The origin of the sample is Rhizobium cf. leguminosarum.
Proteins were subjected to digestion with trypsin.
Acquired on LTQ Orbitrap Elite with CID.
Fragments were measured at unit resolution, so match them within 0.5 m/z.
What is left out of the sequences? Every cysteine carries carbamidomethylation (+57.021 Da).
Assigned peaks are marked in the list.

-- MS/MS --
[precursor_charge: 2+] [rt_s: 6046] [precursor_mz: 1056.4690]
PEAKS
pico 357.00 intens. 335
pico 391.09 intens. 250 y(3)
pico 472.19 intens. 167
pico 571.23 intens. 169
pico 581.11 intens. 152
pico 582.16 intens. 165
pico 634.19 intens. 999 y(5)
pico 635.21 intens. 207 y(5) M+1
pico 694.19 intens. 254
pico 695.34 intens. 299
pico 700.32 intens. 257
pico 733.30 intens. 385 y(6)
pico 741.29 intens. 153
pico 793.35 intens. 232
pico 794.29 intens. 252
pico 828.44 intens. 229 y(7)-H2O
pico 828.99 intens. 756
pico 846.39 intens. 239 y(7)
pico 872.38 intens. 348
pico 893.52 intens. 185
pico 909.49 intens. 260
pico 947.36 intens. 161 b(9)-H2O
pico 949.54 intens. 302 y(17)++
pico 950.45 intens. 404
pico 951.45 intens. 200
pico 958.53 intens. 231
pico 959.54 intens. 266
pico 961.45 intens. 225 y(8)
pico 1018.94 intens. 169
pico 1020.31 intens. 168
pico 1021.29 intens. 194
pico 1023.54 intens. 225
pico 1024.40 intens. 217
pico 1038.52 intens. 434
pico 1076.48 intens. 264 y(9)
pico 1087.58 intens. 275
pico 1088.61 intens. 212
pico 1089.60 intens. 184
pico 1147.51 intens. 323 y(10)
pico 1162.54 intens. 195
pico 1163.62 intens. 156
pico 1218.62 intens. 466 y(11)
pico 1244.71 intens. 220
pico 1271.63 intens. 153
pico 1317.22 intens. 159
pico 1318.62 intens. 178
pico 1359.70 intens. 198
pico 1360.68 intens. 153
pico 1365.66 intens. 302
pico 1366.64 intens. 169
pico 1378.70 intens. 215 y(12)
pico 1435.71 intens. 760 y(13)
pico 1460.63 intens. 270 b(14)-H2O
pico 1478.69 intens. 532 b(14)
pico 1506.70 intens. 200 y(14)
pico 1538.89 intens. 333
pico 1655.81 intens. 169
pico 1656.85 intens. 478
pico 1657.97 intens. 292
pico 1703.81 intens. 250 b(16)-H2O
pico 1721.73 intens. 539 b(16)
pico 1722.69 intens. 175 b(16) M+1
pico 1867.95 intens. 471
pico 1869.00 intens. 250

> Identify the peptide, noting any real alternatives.
TIEDFAGCAADDLVGWSER [99%]

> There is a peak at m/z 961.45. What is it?
The annotation at m/z 961.45 is y(8), which stands for the last 8 residues (DLVGWSER), charge 1+.